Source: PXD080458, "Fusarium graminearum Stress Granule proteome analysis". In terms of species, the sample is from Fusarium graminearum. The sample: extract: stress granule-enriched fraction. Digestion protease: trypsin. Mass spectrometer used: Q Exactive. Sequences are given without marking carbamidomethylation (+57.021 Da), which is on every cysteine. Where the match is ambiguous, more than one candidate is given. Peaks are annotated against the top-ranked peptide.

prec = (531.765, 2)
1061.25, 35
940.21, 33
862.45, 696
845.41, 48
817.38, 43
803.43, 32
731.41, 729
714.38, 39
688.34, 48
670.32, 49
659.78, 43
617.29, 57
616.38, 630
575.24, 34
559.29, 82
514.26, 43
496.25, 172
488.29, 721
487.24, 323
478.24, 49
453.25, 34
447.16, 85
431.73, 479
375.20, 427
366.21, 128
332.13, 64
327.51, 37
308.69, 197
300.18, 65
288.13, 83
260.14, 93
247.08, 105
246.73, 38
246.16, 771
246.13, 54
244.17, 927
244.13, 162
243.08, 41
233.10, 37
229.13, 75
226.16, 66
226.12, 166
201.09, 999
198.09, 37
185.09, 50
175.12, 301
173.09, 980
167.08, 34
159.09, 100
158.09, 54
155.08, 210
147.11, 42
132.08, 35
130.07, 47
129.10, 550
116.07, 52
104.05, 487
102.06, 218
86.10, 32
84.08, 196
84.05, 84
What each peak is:
Imm-E-H2O	84.05
Imm-K-NH3	84.08
Imm-L/I	86.10
Imm-E	102.06
Imm-M	104.05
y1-NH3	158.09
a2	173.09
y1	175.12
b2	201.09
y2-NH3	229.13
internal-DK	244.13
y2	246.16
internal-MD	247.08
y5-NH3^2+	300.18
y5^2+	308.69
b3	332.13
y6^2+	366.21
y3	375.20
y7^2+	431.73
b4	447.16
y8-H2O^2+	487.24
y4	488.29
y8^2+	496.25
y5	616.38
b6-H2O	670.32
b6	688.34
y6-NH3	714.38
y6	731.41
b7	817.38
y7-NH3	845.41
y7	862.45
Candidate: AEMDKIEAR, almost certain
Formula: C43H75N13O16S
Calculated monoisotopic mass: 1061.5175 Da
Share of listed intensity explained: 75%
Protein match: HMG box domain-containing protein (FUG_LOCUS257677, A0A4E9DUW8)
Residues whose order the peaks leave open: none